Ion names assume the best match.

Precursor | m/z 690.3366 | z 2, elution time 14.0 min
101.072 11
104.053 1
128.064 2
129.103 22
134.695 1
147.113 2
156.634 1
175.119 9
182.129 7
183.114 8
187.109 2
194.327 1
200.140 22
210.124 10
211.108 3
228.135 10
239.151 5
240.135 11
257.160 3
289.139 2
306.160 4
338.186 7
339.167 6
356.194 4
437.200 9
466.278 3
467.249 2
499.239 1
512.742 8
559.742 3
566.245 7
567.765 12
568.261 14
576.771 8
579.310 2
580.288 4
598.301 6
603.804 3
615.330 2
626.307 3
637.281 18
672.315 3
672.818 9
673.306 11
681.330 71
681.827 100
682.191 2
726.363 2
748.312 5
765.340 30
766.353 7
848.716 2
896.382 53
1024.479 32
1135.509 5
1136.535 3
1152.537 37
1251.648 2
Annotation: p-NH3++ 681.827; p-H2O++ 681.330; y7 896.382; y9 1152.537; y8 1024.479; y6 765.340; a2 200.140; y5 637.281; y9-NH3++ 568.261; y9-H2O++ 567.765; a1 101.072; b2 228.135; b2-H2O 210.124; y3 437.200; y1 175.119; y8++ 512.742; y9++ 576.771; b3-H2O 338.186; y4 566.245; b3-NH3 339.167; b5-NH3 598.301; y6-NH3 748.312; y9-NH3 1135.509; y2 306.160; b3 356.194; b2-NH3 211.108; y10++ 626.307; b4-H2O 466.278; internal QK 257.160; b6-NH3 726.363; b5 615.330; M immonium 104.053
Top candidate: QVQKMQAEMMR
Certainty: confident
Formula: C55H98N18O17S3; Intensity explained: 81%; Neutral mass: 1378.659 Da

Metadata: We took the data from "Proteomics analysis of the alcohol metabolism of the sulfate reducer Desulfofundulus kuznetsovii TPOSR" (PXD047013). organism=Desulfofundulus sp. TPOSR. Conditions of this sample: strain: TPOSR (DSM 110707); genome: GCF_011393055.1; material: cells; treatment: lactate (20 mM) as electron donor; time: mid-exponential phase. The proteins had been digested by trypsin. The instrument in this experiment was Orbitrap Exploris 480; ions were fragmented by HCD.